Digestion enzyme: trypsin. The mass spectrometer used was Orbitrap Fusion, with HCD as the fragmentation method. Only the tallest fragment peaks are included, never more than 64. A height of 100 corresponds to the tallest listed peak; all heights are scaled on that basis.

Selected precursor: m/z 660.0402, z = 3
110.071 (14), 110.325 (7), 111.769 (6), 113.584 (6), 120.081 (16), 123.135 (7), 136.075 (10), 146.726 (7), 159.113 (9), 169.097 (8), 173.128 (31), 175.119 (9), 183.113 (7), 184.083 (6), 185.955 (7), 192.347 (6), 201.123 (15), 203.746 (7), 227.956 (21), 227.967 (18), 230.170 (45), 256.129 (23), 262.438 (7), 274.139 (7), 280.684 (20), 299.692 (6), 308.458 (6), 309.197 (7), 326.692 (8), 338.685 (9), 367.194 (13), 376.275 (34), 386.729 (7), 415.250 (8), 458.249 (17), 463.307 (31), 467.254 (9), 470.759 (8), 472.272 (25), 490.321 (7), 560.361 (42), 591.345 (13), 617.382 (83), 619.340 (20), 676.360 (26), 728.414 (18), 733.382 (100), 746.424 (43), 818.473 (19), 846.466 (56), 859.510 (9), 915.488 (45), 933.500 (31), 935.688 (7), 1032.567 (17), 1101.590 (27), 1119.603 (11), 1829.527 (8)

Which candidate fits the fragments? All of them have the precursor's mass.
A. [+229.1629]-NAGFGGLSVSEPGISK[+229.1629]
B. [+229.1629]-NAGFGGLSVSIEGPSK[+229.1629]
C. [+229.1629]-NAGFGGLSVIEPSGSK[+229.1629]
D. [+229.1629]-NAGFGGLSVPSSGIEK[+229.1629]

Which one? B, [+229.1629]-NAGFGGLSVSIEGPSK[+229.1629]. The matched b and y ions number 12 for A, 17 for B, 10 for C and 9 for D.

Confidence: very high, 99%
Fragment matches: 376.275 is y(1), 463.307 is y(2), 560.361 is y(3), 280.684 is y(3)(2+), 617.382 is y(4), 309.197 is y(4)(2+), 746.424 is y(5), 859.510 is y(6), 415.250 is b(2), 472.272 is b(3), 619.340 is b(4), 676.360 is b(5), 733.382 is b(6), 846.466 is b(7), 933.500 is b(8), 1032.567 is b(9), 1119.603 is b(10), 728.414 is y(5)-18, 915.488 is b(8)-18, 1101.590 is b(10)-18, 591.345 is a(4), 818.473 is a(7), 173.128 is int(LS-28), 183.113 is int(LS-18), 201.123 is int(LS), 256.129 is int(SVS-18), 274.139 is int(SVS), 120.081 is immonium F, 230.170 is whole tag